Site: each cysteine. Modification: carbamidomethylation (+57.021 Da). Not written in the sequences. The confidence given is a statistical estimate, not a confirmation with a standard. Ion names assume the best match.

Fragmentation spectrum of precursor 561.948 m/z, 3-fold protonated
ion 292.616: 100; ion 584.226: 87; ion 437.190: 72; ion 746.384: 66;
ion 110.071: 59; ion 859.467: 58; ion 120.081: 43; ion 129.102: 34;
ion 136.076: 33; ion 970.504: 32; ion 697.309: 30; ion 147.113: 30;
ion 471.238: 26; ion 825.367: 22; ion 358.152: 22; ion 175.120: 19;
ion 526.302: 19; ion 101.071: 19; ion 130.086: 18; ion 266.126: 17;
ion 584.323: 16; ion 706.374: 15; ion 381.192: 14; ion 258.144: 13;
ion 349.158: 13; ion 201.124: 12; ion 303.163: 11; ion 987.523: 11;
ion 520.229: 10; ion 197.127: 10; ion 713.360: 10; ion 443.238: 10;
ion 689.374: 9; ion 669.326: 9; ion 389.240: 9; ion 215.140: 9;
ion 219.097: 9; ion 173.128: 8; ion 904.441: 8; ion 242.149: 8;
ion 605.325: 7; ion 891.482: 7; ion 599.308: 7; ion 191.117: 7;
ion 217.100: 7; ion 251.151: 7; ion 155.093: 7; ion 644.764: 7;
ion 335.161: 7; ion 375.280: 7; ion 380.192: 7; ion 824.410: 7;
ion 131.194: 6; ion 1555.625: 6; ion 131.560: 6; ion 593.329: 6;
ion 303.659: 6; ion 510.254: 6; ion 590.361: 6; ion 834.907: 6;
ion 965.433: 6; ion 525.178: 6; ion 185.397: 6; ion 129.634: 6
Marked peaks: y1 147.113; y3 389.240; y4 526.302; y6 746.384; y7 859.467; y8 987.523; b2 266.126; b4 437.190; b4^2 219.097; b5 584.226; b5^2 292.616; b6 697.309; b6^2 349.158; b7 825.367; y1-18 129.102; y1-17 130.086; y2-18 258.144; y8-17 970.504; b5-64 520.229; int LQ 242.149; int HL 251.151; int GYH 358.152; int HLE 380.192; int IGYH 471.238; immonium Q 101.071; immonium H 110.071; immonium Y 136.076
Candidates:
1. HQGNM[Oxidation]LQIGYHLEK - 0.99
Mods: oxidation on M5; Bonds covered: 9 of 13; Taxon: Homo sapiens; Precursor neutral mass: 1682.822 Da

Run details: Sample species: Homo sapiens. The proteins underwent trypsin digestion. These are HCD spectra.